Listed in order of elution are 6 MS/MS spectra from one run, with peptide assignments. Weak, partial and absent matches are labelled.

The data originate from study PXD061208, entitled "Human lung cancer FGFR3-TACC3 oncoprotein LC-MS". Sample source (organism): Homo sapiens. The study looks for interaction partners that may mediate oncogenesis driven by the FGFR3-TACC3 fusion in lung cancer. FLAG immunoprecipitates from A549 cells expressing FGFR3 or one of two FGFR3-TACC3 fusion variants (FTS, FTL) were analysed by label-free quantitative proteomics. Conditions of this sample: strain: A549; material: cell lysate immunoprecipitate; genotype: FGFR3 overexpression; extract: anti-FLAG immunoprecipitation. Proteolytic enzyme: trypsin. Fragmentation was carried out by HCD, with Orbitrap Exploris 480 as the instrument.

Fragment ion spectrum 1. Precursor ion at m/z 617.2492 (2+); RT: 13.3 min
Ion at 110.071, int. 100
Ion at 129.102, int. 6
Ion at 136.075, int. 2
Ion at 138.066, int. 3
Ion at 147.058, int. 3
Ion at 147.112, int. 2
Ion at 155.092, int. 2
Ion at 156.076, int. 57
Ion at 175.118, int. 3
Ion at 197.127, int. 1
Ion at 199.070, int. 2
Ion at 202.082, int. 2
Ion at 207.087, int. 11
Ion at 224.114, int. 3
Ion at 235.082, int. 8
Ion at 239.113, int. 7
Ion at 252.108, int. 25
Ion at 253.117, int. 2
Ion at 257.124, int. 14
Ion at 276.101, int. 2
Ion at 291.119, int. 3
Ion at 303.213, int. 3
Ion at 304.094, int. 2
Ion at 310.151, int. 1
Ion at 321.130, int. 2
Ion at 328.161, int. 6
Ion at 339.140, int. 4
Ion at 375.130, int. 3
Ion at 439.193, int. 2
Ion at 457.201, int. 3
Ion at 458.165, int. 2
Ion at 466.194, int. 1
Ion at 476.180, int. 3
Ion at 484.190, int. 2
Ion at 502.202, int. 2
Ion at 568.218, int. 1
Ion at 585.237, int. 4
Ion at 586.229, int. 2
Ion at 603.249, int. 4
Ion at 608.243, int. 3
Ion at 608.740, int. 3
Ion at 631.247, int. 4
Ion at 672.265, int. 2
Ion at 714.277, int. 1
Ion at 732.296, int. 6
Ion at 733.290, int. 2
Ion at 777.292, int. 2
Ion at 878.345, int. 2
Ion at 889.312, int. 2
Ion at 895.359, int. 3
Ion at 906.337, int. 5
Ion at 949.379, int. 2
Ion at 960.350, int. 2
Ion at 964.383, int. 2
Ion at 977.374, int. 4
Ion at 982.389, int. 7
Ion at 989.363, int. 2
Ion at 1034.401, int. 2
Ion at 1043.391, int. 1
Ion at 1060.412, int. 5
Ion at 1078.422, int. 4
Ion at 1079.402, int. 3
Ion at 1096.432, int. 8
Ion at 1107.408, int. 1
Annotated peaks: [(156.076, "y1"), (257.124, "y2"), (328.161, "y3"), (457.201, "y4"), (631.247, "y5"), (732.296, "y6"), (895.359, "y7"), (982.389, "y8"), (1096.432, "y9"), (252.108, "b2"), (339.140, "b3"), (502.202, "b4"), (603.249, "b5"), (777.292, "b6"), (906.337, "b7"), (977.374, "b8"), (1078.422, "b9"), (138.066, "y1-H2O"), (239.113, "y2-H2O"), (310.151, "y3-H2O"), (439.193, "y4-H2O"), (964.383, "y8-H2O"), (1079.402, "y9-NH3"), (235.082, "b2-NH3"), (321.130, "b3-H2O"), (484.190, "b4-H2O"), (585.237, "b5-H2O"), (586.229, "b5-NH3"), (889.312, "b7-NH3"), (960.350, "b8-NH3"), (1060.412, "b9-H2O"), (224.114, "a2"), (878.345, "a7"), (949.379, "a8"), (608.243, "precursor-H2O++"), (608.740, "precursor-NH3++"), (202.082, "internal-NS"), (276.101, "internal-TC[+71.0371]"), (304.094, "internal-C[+71.0371]E"), (375.130, "internal-C[+71.0371]EA"), (466.194, "internal-NSYT"), (476.180, "internal-TC[+71.0371]EA"), (110.071, "imm H"), (136.075, "imm Y")]
Peptide call: HNSYTC[+71.0371]EATH
Reliability: 90%
Measured neutral mass: 1232.484 Da

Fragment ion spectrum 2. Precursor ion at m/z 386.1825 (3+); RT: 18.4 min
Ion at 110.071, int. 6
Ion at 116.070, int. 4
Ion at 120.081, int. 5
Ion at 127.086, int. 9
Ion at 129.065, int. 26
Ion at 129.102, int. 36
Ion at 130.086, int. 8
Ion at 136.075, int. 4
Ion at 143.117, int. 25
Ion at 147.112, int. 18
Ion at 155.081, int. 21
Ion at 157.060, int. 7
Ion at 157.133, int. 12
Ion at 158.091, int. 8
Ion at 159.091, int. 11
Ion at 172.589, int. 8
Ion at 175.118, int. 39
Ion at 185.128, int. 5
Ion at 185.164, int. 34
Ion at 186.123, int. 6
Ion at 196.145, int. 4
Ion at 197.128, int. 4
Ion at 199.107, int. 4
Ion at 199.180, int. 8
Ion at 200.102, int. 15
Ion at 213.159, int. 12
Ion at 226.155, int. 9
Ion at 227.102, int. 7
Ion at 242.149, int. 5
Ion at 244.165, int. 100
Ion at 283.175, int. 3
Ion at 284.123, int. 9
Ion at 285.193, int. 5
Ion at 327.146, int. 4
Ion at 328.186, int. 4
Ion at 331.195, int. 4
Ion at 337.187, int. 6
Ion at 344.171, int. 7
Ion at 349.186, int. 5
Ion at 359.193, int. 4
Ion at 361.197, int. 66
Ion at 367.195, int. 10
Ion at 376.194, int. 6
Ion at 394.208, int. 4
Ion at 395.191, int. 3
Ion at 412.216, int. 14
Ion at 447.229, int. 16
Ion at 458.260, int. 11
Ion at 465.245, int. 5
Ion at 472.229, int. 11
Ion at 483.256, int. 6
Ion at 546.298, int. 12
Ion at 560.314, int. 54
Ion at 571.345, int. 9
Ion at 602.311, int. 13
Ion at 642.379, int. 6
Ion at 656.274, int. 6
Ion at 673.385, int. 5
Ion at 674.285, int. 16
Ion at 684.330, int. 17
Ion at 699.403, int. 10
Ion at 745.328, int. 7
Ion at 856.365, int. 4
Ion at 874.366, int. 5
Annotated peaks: [(175.118, "y1"), (361.197, "y2"), (472.229, "y3"), (674.285, "y5"), (745.328, "y6"), (874.366, "y7"), (186.123, "b2"), (283.175, "b3"), (412.216, "b4"), (483.256, "b5"), (158.091, "y1-NH3"), (344.171, "y2-NH3"), (172.589, "y2-NH3++"), (656.274, "y5-H2O"), (394.208, "b4-H2O"), (395.191, "b4-NH3"), (465.245, "b5-H2O"), (284.123, "internal-GPE"), (159.091, "imm W")]
Peptide call: KGPEADSE[Dehydrated]WR
Reliability: 40%
Alternative assignments: KGPEADS[Dehydrated]EWR (prob. 25%); KGPEAD[Dehydrated]SEWR (prob. 25%)
The peaks do not settle the modification site.
Taxon: Homo sapiens
Measured neutral mass: 1155.526 Da

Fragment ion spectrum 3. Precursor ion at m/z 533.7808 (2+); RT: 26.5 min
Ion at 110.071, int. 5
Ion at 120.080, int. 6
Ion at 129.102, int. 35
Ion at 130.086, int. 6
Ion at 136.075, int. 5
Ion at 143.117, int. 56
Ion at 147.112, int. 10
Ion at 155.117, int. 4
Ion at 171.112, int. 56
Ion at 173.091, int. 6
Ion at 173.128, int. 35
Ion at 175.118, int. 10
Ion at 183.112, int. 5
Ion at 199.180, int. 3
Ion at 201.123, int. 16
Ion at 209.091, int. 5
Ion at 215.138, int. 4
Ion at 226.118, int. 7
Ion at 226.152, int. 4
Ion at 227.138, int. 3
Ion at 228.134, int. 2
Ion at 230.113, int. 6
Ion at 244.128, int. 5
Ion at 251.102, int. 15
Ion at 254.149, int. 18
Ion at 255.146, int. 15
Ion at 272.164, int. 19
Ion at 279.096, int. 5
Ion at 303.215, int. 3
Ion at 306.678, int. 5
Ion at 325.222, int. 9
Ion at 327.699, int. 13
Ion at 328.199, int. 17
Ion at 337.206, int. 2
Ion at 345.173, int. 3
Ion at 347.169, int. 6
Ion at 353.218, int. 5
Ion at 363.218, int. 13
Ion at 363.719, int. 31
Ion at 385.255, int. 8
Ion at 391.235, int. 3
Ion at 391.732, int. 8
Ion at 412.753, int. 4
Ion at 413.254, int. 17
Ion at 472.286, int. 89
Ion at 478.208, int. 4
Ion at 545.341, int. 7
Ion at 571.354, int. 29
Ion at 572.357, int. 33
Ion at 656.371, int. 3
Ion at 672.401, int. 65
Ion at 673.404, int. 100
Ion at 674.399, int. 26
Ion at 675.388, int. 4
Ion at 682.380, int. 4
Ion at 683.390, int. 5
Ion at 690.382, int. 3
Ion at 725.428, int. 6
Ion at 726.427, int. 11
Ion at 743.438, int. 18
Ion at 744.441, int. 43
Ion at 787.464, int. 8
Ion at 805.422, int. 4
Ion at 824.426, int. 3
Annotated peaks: [(147.112, "y1"), (244.128, "b2"), (345.173, "b3"), (571.354, "b5"), (129.102, "y1-H2O"), (130.086, "y1-NH3"), (347.169, "y2-H2O"), (478.208, "y3-H2O"), (805.422, "y6-H2O"), (226.118, "b2-H2O")]
Peptide call: DKTIIMW[Dioxidation]K
Reliability: 25%
Alternative assignments: DKTIIM[Dioxidation]WK (prob. 5%); something unlisted (prob. 70%)
The peaks do not settle the modification site.
Measured neutral mass: 1065.547 Da

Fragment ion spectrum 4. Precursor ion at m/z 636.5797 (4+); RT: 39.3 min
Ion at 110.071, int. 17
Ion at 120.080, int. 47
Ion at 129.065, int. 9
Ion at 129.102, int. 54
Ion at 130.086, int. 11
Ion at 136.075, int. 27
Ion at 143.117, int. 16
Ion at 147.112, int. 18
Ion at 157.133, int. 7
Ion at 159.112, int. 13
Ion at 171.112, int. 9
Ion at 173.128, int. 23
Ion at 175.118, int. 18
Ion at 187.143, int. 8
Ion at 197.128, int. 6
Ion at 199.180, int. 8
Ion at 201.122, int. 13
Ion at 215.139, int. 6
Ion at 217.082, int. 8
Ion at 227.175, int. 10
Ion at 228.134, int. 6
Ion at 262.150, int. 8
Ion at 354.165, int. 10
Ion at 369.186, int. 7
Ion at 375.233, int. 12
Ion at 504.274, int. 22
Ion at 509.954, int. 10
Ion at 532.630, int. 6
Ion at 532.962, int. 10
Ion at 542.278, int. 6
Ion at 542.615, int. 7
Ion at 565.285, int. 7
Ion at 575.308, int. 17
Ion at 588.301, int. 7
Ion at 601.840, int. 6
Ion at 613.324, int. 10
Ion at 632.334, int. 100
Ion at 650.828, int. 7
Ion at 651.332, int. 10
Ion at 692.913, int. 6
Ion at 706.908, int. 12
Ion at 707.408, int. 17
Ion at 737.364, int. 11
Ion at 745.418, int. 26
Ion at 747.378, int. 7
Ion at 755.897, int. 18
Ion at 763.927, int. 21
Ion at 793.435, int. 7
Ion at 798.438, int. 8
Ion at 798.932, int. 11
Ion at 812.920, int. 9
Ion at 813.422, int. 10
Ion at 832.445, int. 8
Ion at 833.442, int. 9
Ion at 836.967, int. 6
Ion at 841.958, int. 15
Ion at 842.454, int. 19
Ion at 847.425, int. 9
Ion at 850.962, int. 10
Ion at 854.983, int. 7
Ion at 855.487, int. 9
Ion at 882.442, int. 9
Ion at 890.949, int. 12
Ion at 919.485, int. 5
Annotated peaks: [(175.118, "y1"), (262.150, "y2"), (375.233, "y3"), (504.274, "y4"), (575.308, "y5"), (632.334, "y6"), (745.418, "y7"), (832.445, "y8"), (919.485, "y9"), (854.983, "y16++"), (650.828, "b11++"), (755.897, "b13++"), (812.920, "b14++"), (542.278, "b14+++"), (565.285, "y11-NH3++"), (613.324, "y12-H2O++"), (737.364, "b7-H3PO4"), (369.186, "b7-H3PO4++"), (601.840, "b11-H3PO4++"), (706.908, "b13-H3PO4++"), (747.378, "b13-NH3++"), (763.927, "b14-H3PO4++"), (847.425, "b15-H2O++"), (850.962, "b16-H3PO4++"), (890.949, "b16-H2O++"), (129.065, "internal-GA"), (143.117, "internal-LG-CO"), (171.112, "internal-LG"), (173.128, "internal-SI-CO"), (197.128, "internal-PV"), (201.122, "internal-SI"), (228.134, "internal-LN"), (110.071, "imm H"), (542.615, "b14+++ M+1"), (651.332, "b11++ M+1"), (707.408, "b13-H3PO4++ M+1"), (813.422, "b14++ M+1"), (855.487, "y16++ M+1")]
Peptide call: SRHSSIS[Phospho]PVRLPLNSSLGAELSR
Reliability: 35%
Alternative assignments: S[Phospho]RHSSISPVRLPLNSSLGAELSR (prob. 20%); SRHS[Phospho]SISPVRLPLNSSLGAELSR (prob. 20%); SRHSS[Phospho]ISPVRLPLNSSLGAELSR (prob. 15%)
The peaks do not settle the modification site.
Taxon: Homo sapiens
Measured neutral mass: 2542.290 Da

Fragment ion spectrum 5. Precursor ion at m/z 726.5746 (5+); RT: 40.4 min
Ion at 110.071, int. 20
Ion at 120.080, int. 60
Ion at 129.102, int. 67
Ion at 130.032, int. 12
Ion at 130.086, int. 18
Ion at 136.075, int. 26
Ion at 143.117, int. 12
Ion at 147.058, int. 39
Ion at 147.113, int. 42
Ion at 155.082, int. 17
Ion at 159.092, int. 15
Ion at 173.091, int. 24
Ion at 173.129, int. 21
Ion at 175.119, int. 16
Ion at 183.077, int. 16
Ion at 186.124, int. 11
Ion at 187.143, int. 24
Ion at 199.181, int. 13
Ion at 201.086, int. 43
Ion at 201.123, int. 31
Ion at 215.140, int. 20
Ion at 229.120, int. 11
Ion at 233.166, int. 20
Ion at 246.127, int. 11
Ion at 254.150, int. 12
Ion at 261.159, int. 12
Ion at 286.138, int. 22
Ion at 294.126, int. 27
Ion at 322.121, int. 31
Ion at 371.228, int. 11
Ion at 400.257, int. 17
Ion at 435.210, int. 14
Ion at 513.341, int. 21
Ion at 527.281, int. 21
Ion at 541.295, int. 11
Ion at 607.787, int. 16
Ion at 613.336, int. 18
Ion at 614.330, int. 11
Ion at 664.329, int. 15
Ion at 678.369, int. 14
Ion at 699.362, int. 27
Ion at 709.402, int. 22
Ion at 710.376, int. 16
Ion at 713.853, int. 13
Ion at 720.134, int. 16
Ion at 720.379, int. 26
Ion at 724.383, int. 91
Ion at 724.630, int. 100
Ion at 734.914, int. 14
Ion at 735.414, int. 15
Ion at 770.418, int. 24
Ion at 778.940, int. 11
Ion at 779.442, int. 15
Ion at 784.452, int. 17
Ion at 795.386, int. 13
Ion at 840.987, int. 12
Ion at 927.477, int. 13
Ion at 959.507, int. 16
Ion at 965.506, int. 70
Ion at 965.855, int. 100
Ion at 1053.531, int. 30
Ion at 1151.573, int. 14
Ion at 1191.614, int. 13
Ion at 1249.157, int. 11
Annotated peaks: [(147.113, "y1"), (400.257, "y4"), (513.341, "y5"), (678.369, "y13++"), (734.914, "y14++"), (784.452, "y15++"), (840.987, "y16++"), (965.506, "y27+++"), (201.086, "b2"), (129.102, "y1-H2O"), (130.086, "y1-NH3"), (527.281, "y10-NH3++"), (183.077, "b2-H2O"), (173.091, "a2"), (254.150, "internal-PGV"), (286.138, "internal-VEG"), (435.210, "internal-C[+71.0371]FI"), (110.071, "imm H"), (120.080, "imm F"), (735.414, "y14++ M+1")]
Peptide call: EAVC[+71.0371]FIPGEGHTLQEHQIVLVEGGRTQDLPGVK selected as M+1
Reliability: 90%
Taxon: Homo sapiens
Measured neutral mass: 3627.837 Da (M+1 peak)

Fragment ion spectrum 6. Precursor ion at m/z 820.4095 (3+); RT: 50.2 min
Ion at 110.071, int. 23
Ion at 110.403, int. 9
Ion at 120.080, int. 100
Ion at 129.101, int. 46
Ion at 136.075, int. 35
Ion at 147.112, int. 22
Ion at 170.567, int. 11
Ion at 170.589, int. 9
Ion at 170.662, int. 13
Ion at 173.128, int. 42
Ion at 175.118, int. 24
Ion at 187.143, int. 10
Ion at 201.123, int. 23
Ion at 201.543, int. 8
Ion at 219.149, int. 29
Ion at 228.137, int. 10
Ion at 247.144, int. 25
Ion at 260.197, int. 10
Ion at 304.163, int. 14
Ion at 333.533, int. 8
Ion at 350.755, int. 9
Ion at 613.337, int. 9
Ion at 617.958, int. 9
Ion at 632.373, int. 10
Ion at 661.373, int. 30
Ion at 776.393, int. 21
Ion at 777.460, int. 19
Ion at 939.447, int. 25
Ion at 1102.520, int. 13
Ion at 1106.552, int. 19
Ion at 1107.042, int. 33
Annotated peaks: [(175.118, "y1"), (304.163, "y2"), (661.373, "y5"), (776.393, "y6"), (939.447, "y7"), (1102.520, "y8"), (1106.552, "y17++"), (247.144, "b2"), (219.149, "a2"), (120.080, "imm F"), (136.075, "imm Y")]
Peptide call: FVLC[+71.0371]RPQLAEQYYDMLIER selected as M+1
Reliability: 85%
Alternative assignments: something unlisted (prob. 15%)
Taxon: Homo sapiens
Measured neutral mass: 2458.207 Da (M+1 peak)